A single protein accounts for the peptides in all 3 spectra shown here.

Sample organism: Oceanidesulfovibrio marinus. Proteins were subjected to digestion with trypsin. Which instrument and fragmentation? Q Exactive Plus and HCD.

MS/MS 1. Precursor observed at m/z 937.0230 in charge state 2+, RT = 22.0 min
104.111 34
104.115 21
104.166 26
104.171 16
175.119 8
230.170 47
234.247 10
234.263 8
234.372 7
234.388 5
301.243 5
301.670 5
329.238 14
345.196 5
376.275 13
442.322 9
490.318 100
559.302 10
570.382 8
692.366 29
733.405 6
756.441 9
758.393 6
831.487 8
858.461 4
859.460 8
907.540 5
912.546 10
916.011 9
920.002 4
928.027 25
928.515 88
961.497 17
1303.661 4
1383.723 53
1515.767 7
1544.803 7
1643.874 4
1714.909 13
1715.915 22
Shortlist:
1. [TMT6plex]-VLQGERPMAGDNK[TMT6plex] [confident]
What each peak is: 376.275 [y(1) +K[TMT6plex]] | 490.318 [y(2) +N] | 733.405 [y(5) +AGD] | 961.497 [y(7) +PM] | 559.302 [y(8)²⁺ +R] | 1303.661 [y(10) +GE] | 1544.803 [y(12) +LQ] | 329.238 [b(1) +[TMT6plex]-V] | 442.322 [b(2) +L] | 570.382 [b(3) +Q] | 756.441 [b(5) +GE] | 912.546 [b(6) +R] | 1383.723 [b(11)] | 692.366 [b(11)²⁺] | 301.243 [a(1)] | 928.515 [precursor-NH3²⁺] | 230.170 [whole tag]

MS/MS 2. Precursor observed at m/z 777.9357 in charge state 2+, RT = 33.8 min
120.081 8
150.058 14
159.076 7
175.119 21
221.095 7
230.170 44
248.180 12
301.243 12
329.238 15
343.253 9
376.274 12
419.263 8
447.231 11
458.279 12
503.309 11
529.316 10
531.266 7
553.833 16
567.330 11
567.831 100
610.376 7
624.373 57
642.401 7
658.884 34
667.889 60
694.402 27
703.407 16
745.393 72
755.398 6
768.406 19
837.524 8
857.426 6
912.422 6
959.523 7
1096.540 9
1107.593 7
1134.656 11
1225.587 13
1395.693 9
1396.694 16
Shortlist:
1. [TMT6plex]-K[TMT6plex]YSPAEISAM [confident]
What each peak is: 150.058 [y(1) +M] | 221.095 [y(2) +A] | 837.524 [b(3) +[TMT6plex]-K[TMT6plex]YS] | 503.309 [b(5)²⁺ +PA] | 1134.656 [b(6) +E] | 567.831 [b(6)²⁺] | 624.373 [b(7)²⁺ +I] | 667.889 [b(8)²⁺ +S] | 703.407 [b(9)²⁺ +A] | 658.884 [b(8)-H2O²⁺] | 694.402 [b(9)-H2O²⁺] | 159.076 [internal SA] | 230.170 [whole tag]

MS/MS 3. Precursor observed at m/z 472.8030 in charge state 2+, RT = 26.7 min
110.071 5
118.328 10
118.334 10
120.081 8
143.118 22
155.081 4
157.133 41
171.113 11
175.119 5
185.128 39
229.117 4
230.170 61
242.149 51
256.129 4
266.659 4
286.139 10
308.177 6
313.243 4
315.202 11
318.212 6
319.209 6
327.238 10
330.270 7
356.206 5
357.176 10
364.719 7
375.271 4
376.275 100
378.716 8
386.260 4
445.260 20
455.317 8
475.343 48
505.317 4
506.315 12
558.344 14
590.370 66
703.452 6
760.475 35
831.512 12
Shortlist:
1. IAGLDVK[TMT6plex] [confident]
What each peak is: 376.275 [y(1) +K[TMT6plex]] | 475.343 [y(2) +V] | 590.370 [y(3) +D] | 703.452 [y(4) +L] | 760.475 [y(5) +G] | 831.512 [y(6) +A] | 185.128 [b(2) +IA] | 242.149 [b(3) +G] | 157.133 [a(2)] | 143.118 [internal GL-CO] | 171.113 [internal GL] | 229.117 [internal LD] | 286.139 [internal GLD] | 357.176 [internal AGLD] | 230.170 [whole tag]

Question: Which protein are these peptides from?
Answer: Chaperone protein DnaK (dnaK, A0A6P1ZEN0).

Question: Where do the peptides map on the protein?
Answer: KYSPAEISAM (108-117), IAGLDVK (159-165), VLQGERPMAGDNK (434-446).

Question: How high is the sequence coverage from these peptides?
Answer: In residues: 30 of 638, or 5%.